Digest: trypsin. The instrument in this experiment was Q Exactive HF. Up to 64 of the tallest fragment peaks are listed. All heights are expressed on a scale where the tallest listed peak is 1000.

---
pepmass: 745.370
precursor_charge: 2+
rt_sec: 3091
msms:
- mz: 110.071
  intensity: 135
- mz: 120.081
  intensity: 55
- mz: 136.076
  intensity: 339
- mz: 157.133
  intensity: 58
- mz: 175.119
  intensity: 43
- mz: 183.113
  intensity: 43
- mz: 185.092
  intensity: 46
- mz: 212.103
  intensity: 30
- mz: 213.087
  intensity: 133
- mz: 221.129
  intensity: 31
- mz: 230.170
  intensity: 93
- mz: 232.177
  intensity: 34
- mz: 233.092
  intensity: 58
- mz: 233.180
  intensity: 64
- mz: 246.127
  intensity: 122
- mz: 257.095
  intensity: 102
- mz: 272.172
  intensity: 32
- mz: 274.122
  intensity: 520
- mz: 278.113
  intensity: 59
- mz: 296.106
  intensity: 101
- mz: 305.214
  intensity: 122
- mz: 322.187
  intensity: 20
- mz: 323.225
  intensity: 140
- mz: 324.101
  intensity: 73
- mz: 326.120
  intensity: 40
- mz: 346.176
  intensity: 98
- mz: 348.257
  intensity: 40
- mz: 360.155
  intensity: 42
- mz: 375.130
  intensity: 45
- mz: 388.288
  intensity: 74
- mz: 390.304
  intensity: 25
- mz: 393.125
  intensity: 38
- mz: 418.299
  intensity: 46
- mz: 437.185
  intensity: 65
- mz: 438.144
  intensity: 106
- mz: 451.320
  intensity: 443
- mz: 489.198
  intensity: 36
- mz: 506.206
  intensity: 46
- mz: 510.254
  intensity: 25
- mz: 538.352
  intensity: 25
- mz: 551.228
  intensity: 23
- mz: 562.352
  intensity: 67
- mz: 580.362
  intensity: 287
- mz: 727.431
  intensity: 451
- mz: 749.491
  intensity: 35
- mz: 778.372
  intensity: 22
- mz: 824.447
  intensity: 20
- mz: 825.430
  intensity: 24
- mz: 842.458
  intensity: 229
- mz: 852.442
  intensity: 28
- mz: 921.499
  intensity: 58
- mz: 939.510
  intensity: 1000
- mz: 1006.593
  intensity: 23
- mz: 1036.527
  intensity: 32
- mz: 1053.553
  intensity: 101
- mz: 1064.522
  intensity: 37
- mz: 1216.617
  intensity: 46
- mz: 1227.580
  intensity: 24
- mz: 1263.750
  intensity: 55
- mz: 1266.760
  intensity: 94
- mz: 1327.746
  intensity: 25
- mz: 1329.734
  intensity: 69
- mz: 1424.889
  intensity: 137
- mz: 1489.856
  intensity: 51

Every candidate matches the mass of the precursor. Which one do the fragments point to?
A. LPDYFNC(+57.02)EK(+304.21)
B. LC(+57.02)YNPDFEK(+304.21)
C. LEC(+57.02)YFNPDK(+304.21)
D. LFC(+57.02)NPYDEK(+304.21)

B, i.e. LC(+57.02)YNPDFEK(+304.21).

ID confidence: 99%
Peak identities:
mz,ion
120.081,imm F
136.076,imm Y
185.092,internal PD-28
212.103,internal NP
213.087,internal PD
246.127,a2
274.122,b2
278.113,internal YN
296.106,internal C(+57.02)Y-28
305.214,whole tag
324.101,internal C(+57.02)Y
360.155,internal PDF
437.185,b3
438.144,internal C(+57.02)YN
451.320,y1
489.198,internal PDFE
551.228,b4
562.352,y2-18
580.362,y2
727.431,y3
824.447,y4-18
825.430,y4-17
842.458,y4
921.499,y5-18
939.510,y5
1036.527,y6-17
1053.553,y6
1216.617,y7